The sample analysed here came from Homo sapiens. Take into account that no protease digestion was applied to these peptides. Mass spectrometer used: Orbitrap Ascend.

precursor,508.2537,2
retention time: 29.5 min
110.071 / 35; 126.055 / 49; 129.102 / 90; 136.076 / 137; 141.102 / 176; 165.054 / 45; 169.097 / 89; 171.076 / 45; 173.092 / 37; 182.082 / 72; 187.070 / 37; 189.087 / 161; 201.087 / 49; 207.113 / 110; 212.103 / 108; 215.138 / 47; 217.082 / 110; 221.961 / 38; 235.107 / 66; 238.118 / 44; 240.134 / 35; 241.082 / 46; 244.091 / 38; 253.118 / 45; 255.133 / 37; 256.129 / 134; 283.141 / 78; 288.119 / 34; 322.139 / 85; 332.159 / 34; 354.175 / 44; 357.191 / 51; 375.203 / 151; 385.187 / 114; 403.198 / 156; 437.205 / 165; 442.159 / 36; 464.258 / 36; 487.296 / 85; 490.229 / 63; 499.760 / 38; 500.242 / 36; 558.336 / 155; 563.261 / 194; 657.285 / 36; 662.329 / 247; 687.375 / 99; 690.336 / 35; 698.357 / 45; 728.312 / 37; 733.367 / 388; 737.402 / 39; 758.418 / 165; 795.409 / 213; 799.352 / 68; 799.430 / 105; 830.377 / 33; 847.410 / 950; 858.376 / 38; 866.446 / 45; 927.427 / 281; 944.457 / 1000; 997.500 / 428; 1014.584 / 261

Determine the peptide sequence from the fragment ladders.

Taking the precursor at m/z 508.2537 with its charge of 2+, we get a neutral mass of 1014.493 Da.

Reading the y ions from the C-terminus, with water plus a proton (19.018) as the start:
y? 563.261: +544.243 = a gap that this step does not resolve
y? 662.329: +99.068 = V
y? 733.367: +71.038 = A
y? 847.410: +114.043 = N
y? 944.457: +97.047 = P
Between the last y ion and the whole peptide (MH+): 71.04 = A

For the b series, read from the N-terminus and start from a proton (1.007):
b2 169.097: +168.090 = perhaps A + P (order unknown)
b3 283.141: +114.044 = N
b4 354.175: +71.034 = A
b? 737.402: +383.227 = a gap that this step does not resolve
b? 866.446: +129.044 = E
From the last b ion up to MH+ less water: 131.04 = M

The complement of y 563.261 lies 284.16 from b 737.402: perhaps Q + R (order unknown)

Result: APNAV[gap 284.16]EM, incomplete where a mass is shown.

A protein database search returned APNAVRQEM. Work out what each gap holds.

The gap of 284.16 is RQ, calculated 284.160.
Its calculated mass is 1014.492 Da, and the precursor gives 1014.493.

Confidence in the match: confident
Fragment assignments: 944.457 (y8) | 847.410 (y7) | 733.367 (y6) | 927.427 (y8-NH3) | 662.329 (y5) | 563.261 (y4) | 141.102 (a2) | 212.103 (int PN) | 169.097 (b2) | 283.141 (b3) | 866.446 (b8) | 354.175 (b4) | 737.402 (b7) | 830.377 (y7-NH3)
Probable second peptide in the scan: QEAEAAQRL (2+), giving 487.296 (y4) | 558.336 (y5) | 687.375 (y6) | 758.418 (y7)